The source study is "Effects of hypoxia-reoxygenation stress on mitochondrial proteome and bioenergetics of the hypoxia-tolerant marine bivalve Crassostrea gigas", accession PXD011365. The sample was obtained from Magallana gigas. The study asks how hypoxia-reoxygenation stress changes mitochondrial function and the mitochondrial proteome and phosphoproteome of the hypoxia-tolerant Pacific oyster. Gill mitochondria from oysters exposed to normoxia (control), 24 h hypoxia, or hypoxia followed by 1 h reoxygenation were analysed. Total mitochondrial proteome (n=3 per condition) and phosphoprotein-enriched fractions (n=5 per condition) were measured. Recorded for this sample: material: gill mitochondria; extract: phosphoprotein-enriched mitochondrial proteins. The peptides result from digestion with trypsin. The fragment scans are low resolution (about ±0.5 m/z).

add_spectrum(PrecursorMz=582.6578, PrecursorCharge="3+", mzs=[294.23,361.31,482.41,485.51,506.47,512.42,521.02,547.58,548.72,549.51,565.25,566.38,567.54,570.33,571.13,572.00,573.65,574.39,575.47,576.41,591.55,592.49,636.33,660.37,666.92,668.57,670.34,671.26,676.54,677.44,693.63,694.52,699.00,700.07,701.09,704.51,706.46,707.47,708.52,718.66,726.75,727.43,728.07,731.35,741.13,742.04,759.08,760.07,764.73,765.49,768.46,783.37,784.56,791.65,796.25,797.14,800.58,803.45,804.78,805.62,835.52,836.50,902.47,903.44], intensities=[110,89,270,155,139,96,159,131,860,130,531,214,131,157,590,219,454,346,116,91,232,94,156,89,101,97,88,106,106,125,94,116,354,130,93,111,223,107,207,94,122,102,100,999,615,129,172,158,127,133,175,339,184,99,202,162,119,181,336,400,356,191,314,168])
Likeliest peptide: HQALDAFKETVIVFK (confident, 99%)
Mods: none
Calculated monoisotopic mass: 1744.9512 Da
Share of listed intensity explained: 37%
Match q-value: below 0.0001
Observed mass: 1744.952 Da
Matched peaks: 294.23 is y2; 482.41 is y8^2; 506.47 is y4; 521.02 is b9^2; 565.25 is b5; 566.38 is b5 13C; 571.13 is b10^2; 591.55 is y10^2; 636.33 is b6; 677.44 is b12^2; 706.46 is y6; 707.47 is y6 13C; 741.13 is y13^2; 783.37 is b7; 784.56 is b7 13C; 800.58 is b14^2; 804.78 is y14^2; 835.52 is y7; 836.50 is y7 13C